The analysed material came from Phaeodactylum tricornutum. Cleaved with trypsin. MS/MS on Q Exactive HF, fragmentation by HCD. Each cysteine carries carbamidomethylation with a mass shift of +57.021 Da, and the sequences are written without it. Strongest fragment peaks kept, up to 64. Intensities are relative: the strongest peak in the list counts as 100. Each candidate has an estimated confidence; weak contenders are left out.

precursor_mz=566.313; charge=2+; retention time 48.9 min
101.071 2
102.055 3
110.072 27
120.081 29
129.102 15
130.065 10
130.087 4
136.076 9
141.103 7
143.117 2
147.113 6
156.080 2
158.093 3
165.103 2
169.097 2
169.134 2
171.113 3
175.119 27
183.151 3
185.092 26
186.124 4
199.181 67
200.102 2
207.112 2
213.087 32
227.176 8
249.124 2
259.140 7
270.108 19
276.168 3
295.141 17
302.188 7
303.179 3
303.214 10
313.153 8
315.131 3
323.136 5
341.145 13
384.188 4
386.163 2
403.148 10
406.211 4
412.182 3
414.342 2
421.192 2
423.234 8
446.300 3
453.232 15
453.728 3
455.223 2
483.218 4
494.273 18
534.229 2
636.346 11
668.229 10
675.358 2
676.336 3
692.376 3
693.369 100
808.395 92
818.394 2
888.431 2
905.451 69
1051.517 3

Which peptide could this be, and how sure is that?
LIPDGAAAFTR
Estimated confidence: 99%

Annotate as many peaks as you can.
693.369  y7
808.395  y8
905.451  y9
199.181  a2
213.087  int(PD)
120.081  F immonium
175.119  y1
185.092  int(PD-CO)
270.108  int(PDG)
494.273  y4
453.232  y9++
341.145  int(PDGA)
636.346  y6
423.234  y3
227.176  b2
259.140  y2-NH3
406.211  y3-NH3
483.218  int(PDGAAA)
412.182  int(PDGAA)
158.093  y1-NH3
276.168  y2
315.131  int(DGAA)
676.336  y7-NH3
249.124  int(FT)
200.102  int(GAA)
675.358  y7-H2O
888.431  y9-NH3